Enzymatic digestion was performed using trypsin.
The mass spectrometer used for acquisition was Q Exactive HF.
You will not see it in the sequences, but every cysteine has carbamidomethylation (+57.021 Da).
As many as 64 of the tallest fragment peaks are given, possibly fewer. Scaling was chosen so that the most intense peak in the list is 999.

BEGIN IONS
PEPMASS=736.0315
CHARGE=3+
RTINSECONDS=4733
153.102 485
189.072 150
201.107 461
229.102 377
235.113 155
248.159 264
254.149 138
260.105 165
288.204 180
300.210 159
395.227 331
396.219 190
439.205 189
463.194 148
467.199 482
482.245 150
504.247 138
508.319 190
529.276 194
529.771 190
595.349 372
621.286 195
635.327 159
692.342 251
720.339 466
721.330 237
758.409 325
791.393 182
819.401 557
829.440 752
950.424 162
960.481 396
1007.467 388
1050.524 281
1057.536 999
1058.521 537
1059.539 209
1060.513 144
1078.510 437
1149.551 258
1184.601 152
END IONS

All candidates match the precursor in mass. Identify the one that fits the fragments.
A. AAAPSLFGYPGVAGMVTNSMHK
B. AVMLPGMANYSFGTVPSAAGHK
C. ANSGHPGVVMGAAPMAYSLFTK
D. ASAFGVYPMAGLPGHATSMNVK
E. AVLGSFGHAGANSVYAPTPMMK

(C)

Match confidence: confident
Peak assignments: 201.107 PM-CO internal; 229.102 PM internal; 248.159 y_2; 254.149 PGV internal; 260.105 MGA internal; 395.227 y_3; 439.205 a_5; 467.199 b_5; 504.247 b_11^2+; 508.319 y_4; 529.276 y_9^2+; 595.349 y_5; 692.342 a_8; 720.339 b_8; 758.409 y_6; 819.401 b_9; 829.440 y_7; 960.481 y_8; 1007.467 b_11; 1057.536 y_9; 1060.513 b_12-H2O; 1078.510 b_12; 1149.551 b_13